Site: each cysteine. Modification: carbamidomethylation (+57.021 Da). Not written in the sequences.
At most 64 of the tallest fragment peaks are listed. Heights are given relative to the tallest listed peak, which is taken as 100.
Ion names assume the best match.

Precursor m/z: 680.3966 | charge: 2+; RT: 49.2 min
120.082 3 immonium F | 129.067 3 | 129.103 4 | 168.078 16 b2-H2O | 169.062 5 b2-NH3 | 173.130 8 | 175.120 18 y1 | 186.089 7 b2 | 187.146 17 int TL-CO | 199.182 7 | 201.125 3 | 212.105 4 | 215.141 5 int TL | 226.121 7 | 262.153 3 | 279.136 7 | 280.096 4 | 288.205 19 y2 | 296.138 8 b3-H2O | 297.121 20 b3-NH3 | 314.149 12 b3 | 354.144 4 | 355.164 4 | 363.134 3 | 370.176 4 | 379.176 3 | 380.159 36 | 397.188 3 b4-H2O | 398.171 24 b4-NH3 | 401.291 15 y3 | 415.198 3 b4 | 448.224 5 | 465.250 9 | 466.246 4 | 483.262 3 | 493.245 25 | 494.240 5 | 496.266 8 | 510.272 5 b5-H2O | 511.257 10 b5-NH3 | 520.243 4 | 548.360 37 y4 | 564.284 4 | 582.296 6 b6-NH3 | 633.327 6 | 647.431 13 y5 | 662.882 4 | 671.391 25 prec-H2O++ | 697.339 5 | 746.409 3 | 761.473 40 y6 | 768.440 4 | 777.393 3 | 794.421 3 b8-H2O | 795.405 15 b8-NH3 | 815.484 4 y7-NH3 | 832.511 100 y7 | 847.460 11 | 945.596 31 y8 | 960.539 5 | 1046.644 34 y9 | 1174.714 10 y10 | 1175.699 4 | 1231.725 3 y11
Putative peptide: QGQTLANVFILR (very high, 99%)
Chemical formula: C61H102N18O17
Calculated mass: 1358.7670 Da
Precursor error: +8.5 ppm
Bonds covered: 11 of 11
Observed mass: 1358.779 Da
Residues the ladder does not order: none

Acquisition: This one is from Homo sapiens. MS/MS fragmentation: HCD.